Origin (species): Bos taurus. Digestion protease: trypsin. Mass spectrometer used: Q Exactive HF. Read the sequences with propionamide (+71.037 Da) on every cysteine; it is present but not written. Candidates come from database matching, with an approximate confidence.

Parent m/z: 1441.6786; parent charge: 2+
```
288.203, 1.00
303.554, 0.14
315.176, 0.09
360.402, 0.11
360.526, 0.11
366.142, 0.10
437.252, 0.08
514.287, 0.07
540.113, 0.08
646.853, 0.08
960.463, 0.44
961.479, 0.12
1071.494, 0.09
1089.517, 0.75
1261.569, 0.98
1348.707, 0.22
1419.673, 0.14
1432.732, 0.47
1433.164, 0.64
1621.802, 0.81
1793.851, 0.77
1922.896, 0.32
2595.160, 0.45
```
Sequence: GTRPGVPFFFLEASDGDEPGTTNSDLR
Probability correct: 60%
Competing matches: none found
Fragment annotation:
* 288.203 = y2
* 315.176 = b3
* 1089.517 = y10
* 1261.569 = y12
* 1348.707 = b12
* 1433.164 = precursor-NH3++
* 1621.802 = b15
* 1793.851 = b17
* 1922.896 = b18
* 2595.160 = b25